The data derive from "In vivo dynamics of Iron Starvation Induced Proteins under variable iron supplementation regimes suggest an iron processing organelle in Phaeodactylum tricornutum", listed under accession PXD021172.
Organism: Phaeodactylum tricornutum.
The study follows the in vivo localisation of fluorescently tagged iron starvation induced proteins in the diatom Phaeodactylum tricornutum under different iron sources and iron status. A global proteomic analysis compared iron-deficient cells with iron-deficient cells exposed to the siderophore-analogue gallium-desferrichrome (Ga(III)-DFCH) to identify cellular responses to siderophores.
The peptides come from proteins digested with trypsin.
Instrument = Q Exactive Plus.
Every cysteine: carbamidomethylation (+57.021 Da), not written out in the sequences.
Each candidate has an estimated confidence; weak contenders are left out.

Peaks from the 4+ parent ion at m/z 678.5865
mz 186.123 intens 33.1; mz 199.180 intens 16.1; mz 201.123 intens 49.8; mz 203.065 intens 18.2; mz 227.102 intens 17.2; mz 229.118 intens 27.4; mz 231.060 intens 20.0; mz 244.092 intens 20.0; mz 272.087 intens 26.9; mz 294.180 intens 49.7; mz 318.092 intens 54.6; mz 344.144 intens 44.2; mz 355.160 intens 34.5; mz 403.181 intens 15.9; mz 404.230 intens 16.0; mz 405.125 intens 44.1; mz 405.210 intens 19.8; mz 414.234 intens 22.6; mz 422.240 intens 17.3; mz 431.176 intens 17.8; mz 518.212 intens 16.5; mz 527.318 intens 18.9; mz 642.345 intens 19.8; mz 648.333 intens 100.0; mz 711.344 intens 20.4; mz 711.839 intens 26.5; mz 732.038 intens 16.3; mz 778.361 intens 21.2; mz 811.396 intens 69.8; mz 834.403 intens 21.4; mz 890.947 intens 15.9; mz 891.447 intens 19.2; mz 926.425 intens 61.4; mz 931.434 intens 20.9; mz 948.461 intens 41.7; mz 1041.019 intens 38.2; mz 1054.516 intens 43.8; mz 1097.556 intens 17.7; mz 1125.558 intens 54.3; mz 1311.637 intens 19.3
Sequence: SSDDILGKDLLDQWAKDYPEQFK
Conf.: secure
Modifications: none; Chemical formula: C122H183N29O41; Matched intensity: 93%; Bond coverage: 14 of 22; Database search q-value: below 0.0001; Measured neutral mass: 2710.317 Da
Peaks accounted for: {"186.123": "internal GK", "201.123": "internal DI-CO", "203.065": "internal SD", "227.102": "internal PE", "229.118": "internal DI", "231.060": "internal DD", "244.092": "internal DQ", "272.087": "b3-H2O", "294.180": "y2", "318.092": "internal SDD", "344.144": "internal DDI", "355.160": "internal PEQ", "404.230": "y3-H2O", "405.125": "b4", "405.210": "y3-NH3", "414.234": "internal LGKD", "422.240": "y3", "431.176": "internal SDDI", "518.212": "b5", "648.333": "y5", "711.344": "y11-H2O++", "711.839": "y11-NH3++", "732.038": "y18+++", "811.396": "y6", "834.403": "y13++", "890.947": "y14++", "891.447": "y14++ M+1", "926.425": "y7", "931.434": "b9", "948.461": "y15++", "1041.019": "y17++", "1054.516": "y8", "1097.556": "y18++", "1125.558": "y9", "1311.637": "y10"}